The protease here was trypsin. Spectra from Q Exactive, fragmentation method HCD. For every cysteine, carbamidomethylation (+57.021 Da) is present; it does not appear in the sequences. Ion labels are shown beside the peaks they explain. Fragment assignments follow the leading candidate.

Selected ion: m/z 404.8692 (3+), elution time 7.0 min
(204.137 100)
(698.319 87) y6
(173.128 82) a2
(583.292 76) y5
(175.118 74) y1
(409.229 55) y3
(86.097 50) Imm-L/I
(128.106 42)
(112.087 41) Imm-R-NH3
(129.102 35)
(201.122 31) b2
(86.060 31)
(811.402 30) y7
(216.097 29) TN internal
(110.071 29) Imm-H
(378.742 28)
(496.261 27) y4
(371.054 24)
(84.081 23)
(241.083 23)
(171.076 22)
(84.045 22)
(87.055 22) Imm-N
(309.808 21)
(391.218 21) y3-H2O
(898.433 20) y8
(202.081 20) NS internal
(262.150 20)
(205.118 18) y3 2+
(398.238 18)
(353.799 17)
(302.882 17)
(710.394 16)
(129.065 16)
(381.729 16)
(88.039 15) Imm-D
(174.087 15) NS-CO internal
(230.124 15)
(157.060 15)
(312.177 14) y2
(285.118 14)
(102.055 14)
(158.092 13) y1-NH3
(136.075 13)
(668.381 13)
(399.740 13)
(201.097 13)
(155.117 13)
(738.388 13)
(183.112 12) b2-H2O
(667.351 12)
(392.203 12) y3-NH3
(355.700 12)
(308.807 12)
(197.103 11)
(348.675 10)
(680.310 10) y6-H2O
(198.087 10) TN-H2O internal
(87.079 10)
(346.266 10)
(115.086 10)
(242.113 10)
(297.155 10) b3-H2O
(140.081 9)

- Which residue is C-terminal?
  It is arginine (R).

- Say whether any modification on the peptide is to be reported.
  Negative.

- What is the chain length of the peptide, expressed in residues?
  It contains 11 residues.

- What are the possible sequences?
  {"VTNSLDSSPHR": "99%"}

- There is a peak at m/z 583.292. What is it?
  m/z 583.292 is assigned as y5, that is, the last 5 residues (SSPHR), charge 1+.

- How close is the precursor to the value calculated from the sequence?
  We calculate m/z 404.8704, so the error is -3.0 ppm.

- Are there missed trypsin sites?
  None present.